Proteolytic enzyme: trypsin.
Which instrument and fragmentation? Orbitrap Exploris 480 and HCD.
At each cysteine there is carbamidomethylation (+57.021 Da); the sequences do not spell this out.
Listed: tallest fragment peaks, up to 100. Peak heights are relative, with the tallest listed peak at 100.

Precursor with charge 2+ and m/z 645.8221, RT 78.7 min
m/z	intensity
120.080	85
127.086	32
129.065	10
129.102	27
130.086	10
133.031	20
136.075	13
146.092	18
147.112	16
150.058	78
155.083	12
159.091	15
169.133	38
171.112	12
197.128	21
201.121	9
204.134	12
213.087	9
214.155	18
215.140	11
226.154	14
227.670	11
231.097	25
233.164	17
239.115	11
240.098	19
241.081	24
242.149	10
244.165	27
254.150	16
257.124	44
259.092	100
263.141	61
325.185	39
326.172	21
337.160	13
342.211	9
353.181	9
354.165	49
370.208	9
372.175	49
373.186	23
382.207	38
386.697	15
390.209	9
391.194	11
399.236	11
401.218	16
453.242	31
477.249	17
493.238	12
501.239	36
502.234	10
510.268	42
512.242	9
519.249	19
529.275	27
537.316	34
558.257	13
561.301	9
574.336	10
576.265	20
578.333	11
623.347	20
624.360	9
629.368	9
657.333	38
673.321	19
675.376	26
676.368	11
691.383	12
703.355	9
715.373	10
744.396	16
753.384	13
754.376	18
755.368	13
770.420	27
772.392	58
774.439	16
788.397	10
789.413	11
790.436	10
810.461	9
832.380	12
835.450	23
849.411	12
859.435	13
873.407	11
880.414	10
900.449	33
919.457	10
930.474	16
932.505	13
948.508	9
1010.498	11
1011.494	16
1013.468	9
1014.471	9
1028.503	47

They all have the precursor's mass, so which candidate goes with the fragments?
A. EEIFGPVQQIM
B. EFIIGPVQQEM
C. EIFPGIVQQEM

Answer: A, EEIFGPVQQIM. b and y ions that find a matching peak: 13 for A, 2 for B and 2 for C.

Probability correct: 0.99
Marked peaks: 120.080 is imm(F), 150.058 is y(1), 231.097 is a(2), 241.081 is b(2)-H2O, 254.150 is internal GPV, 259.092 is b(2), 263.141 is y(2), 325.185 is internal PVQ, 354.165 is b(3)-H2O, 370.208 is internal QQI, 372.175 is b(3), 373.186 is y(3)-H2O, 382.207 is internal GPVQ, 391.194 is y(3), 401.218 is internal FGPV, 453.242 is internal PVQQ, 501.239 is b(4)-H2O, 502.234 is y(4)-NH3, 519.249 is b(4), 558.257 is b(5)-H2O, 576.265 is b(5), 673.321 is b(6), 715.373 is y(6), 754.376 is b(7)-H2O, 755.368 is y(7)-NH3, 772.392 is b(7), 900.449 is b(8), 919.457 is y(8), 1010.498 is b(9)-H2O, 1011.494 is b(9)-NH3, 1028.503 is b(9)